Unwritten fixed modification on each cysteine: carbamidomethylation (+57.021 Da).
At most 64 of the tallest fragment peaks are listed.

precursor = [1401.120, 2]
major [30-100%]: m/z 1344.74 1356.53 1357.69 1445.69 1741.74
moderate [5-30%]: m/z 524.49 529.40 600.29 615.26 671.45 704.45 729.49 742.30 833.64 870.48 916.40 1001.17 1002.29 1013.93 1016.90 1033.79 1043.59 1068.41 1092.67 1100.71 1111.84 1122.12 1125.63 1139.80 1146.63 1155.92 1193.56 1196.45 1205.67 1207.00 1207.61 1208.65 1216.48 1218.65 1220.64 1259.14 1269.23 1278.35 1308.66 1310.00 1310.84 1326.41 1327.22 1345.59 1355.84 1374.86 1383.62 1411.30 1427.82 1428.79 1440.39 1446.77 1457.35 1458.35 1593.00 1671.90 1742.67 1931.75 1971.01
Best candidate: VFNAVDANNDGKVTPEEMQAFMQDM
Chance of being right: 99%
Mods: none
Chemical formula: C118H181N31O42S3
Monoisotopic mass: 2800.2143 Da
Matched intensity: 52%
From protein: EF-hand domain-containing protein (HB770_26120, A0A7G6RMR3)
Taxon: Rhizobium leguminosarum
Observed mass: 2800.225 Da
Residues whose order the peaks leave open: V1-F2, N3-N8, N9-D10, G11-V13, P15-E16, M22-M25
Identified fragments:
- y5, 671.45
- y6, 742.30
- y7, 870.48
- y8, 1001.17
- b10-NH3, 1043.59
- b21^2, 1139.80
- b23^2 or y23-H2O^2, 1269.23
- y23^2, 1278.35
- b13, 1344.74
- b13+i, 1345.59
- y11, 1356.53
- y11+i, 1357.69
- b14-H2O, 1427.82
- b14-NH3, 1428.79
- y12-NH3, 1440.39
- b14, 1445.69
- b14+i, 1446.77
- y12, 1457.35
- b16, 1671.90
- y15, 1741.74
- y15+i, 1742.67
- b18, 1931.75
- y17, 1971.01

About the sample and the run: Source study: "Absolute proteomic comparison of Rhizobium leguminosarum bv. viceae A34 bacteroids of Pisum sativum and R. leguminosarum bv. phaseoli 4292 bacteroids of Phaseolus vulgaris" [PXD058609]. Experimental condition: material: root nodule bacteroids. Proteins were cut into peptides with trypsin. Data were collected with CID fragmentation on LTQ Orbitrap. Expect fragment mass errors of up to 0.5 m/z.